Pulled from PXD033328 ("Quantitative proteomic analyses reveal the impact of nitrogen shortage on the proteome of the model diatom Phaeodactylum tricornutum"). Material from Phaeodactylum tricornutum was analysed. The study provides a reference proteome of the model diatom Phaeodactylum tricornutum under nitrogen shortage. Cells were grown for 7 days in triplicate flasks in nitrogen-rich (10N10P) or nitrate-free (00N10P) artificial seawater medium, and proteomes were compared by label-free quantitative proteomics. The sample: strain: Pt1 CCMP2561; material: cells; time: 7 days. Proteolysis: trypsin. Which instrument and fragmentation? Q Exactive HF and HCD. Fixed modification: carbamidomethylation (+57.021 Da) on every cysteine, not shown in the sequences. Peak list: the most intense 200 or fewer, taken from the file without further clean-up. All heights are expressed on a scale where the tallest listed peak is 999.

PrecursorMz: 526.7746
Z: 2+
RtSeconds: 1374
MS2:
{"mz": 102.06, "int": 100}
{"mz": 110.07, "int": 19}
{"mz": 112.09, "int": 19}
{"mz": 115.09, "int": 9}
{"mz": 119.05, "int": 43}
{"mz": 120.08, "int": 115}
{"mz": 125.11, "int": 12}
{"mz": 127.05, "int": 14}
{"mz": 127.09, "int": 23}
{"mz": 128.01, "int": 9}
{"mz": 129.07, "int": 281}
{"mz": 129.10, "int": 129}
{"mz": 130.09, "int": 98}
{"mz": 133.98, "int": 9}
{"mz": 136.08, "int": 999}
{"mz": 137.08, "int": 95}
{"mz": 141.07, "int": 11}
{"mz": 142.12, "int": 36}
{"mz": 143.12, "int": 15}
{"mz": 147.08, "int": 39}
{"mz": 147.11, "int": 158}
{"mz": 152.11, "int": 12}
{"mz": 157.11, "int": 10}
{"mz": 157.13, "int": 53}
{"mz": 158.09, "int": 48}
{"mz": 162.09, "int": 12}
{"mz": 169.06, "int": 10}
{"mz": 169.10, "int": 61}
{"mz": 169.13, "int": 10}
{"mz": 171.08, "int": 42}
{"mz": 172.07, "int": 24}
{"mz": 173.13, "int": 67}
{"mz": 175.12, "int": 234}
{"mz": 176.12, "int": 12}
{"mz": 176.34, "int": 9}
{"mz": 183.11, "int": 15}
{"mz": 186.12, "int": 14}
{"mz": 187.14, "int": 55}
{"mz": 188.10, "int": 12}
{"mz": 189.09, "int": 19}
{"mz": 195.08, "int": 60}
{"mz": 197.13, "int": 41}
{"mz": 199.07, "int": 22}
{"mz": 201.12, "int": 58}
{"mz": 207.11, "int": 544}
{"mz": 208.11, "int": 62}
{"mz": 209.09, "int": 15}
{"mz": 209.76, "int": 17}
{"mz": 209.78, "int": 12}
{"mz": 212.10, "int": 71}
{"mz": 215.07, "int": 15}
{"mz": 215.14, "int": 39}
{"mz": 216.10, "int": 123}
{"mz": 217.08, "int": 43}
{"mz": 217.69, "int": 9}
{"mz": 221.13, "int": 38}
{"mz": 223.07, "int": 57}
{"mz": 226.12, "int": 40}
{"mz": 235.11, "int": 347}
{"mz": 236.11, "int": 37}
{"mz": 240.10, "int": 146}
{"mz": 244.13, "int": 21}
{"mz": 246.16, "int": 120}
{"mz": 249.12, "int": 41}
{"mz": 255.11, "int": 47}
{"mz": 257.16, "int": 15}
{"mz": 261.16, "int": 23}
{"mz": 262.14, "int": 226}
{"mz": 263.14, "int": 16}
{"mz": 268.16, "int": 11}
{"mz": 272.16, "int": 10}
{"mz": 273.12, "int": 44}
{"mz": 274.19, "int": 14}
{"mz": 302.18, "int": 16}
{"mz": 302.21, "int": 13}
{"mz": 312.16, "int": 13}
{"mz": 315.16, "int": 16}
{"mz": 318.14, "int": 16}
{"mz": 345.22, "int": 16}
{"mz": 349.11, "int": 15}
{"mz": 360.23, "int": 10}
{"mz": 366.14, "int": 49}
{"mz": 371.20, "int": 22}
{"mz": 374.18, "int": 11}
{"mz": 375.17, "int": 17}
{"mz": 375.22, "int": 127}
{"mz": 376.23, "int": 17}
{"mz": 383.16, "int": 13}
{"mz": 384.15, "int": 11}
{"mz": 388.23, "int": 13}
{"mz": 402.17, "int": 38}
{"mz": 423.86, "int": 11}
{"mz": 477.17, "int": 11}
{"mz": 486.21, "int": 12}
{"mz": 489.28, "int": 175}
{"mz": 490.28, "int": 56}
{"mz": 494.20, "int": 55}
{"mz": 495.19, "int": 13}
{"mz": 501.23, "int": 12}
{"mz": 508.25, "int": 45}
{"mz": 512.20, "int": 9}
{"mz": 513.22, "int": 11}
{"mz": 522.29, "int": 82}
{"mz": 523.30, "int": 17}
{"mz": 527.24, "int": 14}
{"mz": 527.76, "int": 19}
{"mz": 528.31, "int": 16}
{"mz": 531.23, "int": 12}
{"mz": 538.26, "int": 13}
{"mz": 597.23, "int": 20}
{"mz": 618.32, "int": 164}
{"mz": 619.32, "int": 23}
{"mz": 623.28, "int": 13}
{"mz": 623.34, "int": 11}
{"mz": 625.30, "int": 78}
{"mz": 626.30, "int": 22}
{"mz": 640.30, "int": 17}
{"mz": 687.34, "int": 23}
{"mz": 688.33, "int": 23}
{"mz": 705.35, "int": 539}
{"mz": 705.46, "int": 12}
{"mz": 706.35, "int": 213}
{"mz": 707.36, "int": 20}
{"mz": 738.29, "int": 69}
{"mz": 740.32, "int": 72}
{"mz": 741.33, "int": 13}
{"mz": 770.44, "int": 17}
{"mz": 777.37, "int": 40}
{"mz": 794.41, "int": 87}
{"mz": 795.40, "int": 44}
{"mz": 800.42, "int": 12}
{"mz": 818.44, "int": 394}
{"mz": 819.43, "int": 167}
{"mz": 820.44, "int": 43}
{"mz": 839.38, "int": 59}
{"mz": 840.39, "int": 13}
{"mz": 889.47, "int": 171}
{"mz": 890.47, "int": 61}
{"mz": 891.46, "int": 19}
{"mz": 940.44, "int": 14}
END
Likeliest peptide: YALSETNVR
Match probability: 0.99
Alternative assignments: -
PTMs: none | Monoisotopic mass: 1051.5298 Da | Precursor error: +4.6 ppm | Intensity explained: 57% | Cleavages seen: 8 of 8 | From protein: Ketoreductase domain-containing protein (PHATR_46707, B5Y3J1) | Residues: 176-184 | Organism: Phaeodactylum tricornutum | Precursor neutral mass: 1051.535 Da
Peak assignments:
immonium Y	136.08
a_2	207.11
y_6	705.35
y_7	818.44
b_2	235.11
y_1	175.12
y_6 13C	706.35
y_4	489.28
y_8	889.47
y_7 13C	819.43
y_5	618.32
int(TN)	216.10
immonium E	102.06
immonium Y 13C	137.08
int(LS-28)	173.13
a_2 13C	208.11
y_8 13C	890.47
int(LS)	201.12
y_4 13C	490.28
y_1-17	158.09
y_7 13C2	820.44
int(SE)	217.08
b_2 13C	236.11
y_5 13C	619.32
y_6-18	687.34
int(SE-18)	199.07
y_3-17	371.20
y_6 13C2	707.36
int(SE-28)	189.09
immonium R-17	112.09
int(TNV)	315.16
y_2-17	257.16
int(LS-18)	183.11
y_2	274.19
y_3	388.23
y_1 13C	176.12
y_7-18	800.42
int(TN-28)	188.10
int(ALS)	272.16